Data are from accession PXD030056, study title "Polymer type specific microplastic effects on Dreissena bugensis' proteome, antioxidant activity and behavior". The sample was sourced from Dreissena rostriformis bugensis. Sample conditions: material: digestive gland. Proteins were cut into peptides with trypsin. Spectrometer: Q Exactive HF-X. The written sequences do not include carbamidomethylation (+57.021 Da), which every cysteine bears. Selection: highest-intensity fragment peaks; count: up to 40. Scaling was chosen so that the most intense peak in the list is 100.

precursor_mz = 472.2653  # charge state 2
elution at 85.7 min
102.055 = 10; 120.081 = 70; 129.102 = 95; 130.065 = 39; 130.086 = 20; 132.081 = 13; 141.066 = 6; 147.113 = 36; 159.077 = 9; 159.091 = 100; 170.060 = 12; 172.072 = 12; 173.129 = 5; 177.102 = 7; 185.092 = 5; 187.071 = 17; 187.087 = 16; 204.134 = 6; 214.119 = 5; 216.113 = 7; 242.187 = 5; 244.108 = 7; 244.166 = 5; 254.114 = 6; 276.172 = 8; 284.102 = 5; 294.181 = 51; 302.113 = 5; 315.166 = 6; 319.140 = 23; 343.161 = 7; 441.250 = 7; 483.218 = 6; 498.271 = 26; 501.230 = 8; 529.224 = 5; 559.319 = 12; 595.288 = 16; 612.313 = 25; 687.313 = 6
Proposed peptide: (ac)-AASIGNLAGK - high
Formula: C40H70N12O14; Calculated mass: 942.5134 Da; Precursor error: +2.8 ppm; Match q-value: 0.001; Protein: Ketoreductase domain-containing protein (DPMN_054036, A0A9D4CMH4); Location: 2-11; Measured neutral mass: 942.516 Da; Residues whose order the peaks leave open: A1-A2, S3-I4, G5-A8
Labelled peaks:
- y1-H2O, 129.102
- y1-NH3, 130.086
- y1, 147.113
- b2, 185.092
- y2, 204.134
- b3-H2O, 254.114
- y6, 559.319